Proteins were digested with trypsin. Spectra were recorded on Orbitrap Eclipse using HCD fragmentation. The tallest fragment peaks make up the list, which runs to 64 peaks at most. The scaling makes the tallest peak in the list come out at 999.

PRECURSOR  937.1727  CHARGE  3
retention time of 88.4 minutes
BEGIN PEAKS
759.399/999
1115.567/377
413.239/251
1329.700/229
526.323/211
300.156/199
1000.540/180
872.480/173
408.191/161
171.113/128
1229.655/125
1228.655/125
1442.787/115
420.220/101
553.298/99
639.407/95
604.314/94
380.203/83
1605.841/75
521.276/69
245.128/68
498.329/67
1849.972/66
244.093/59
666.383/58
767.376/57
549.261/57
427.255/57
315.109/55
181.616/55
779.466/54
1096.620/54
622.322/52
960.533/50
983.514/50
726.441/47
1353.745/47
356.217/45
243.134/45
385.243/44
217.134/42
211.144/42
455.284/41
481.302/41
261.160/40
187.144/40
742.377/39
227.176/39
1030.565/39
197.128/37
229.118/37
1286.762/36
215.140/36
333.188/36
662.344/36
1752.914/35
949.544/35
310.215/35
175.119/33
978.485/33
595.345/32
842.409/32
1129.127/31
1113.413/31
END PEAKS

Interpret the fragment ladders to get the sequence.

From precursor m/z 937.1727 and charge 3+, the neutral mass comes to 2808.496 Da.

y ladder, starting at 19.018 for water plus a proton, read from the C-terminus:
y1 175.119: +156.101 = R
y3 333.188: +158.069 = a mass that would fit A + S, or G + T
y4 420.220: +87.032 = S
y5 549.261: +129.041 = E
y6 662.344: +113.083 = L/I
y7 759.399: +97.055 = P
y8 872.480: +113.081 = L/I
y9 1000.540: +128.060 = Q
y10 1115.567: +115.027 = D
y11 1228.655: +113.088 = L/I
y12 1329.700: +101.045 = T
y13 1442.787: +113.087 = L/I
y14 1605.841: +163.054 = Y
y15 1752.914: +147.073 = F
y16 1849.972: +97.058 = P
Step from the final y ion to the whole peptide (MH+): 959.53 = an unassigned stretch

We read the b series from the N-terminus, starting from a proton (1.007):
b2 171.113: +170.106 = a mass that would fit A + V, or G + L/I
b3 300.156: +129.043 = E
b4 413.239: +113.083 = L/I
b5 526.323: +113.084 = L/I
b6 639.407: +113.084 = L/I
b7 726.441: +87.034 = S
b9 960.533: +234.092 = a mass that would fit A + Y, or F + S, or H + P

Reading, N- to C-terminus: [gap 170.106]ELLLS[gap 234.092]PFYLTLDQLPLES[gap 158.069]R (unresolved stretches are given as masses). Read L as L or I.

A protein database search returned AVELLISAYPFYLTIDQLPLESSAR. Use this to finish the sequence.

The gap of 170.106 is AV, calculated 170.106.
The gap of 234.092 is AY, calculated 234.100.
The gap of 158.069 is SA, calculated 158.069.
Total: 2808.495 Da calculated, 2808.496 Da from the precursor.

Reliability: very strong
Fragment ions: b(2) 171.113, y(1) 175.119, internal LT-CO 187.144, internal LT-H2O 197.128, internal LP 211.144, internal LT 215.140, internal PF-CO 217.134, internal LL 227.176, internal VE 229.118, internal EL 243.134, internal DQ 244.093, internal PF 245.128, b(3) 300.156, y(3) 333.188, internal ELL 356.217, y(7)^2+ 380.203, a(4) 385.243, internal YPF 408.191, b(4) 413.239, y(4) 420.220, internal VELL 455.284, a(5) 498.329, internal PFYL 521.276, b(5) 526.323, y(5) 549.261, internal PFYLT 622.322, b(6) 639.407, y(6) 662.344, b(7) 726.441, y(7)-NH3 742.377, y(7) 759.399, b(8)-H2O 779.466, y(8) 872.480, b(9) 960.533, y(9)-NH3 983.514, y(9) 1000.540, y(10) 1115.567, y(11) 1228.655, y(11) M+1 1229.655, y(12) 1329.700, y(13) 1442.787, y(14) 1605.841, y(15) 1752.914, y(16) 1849.972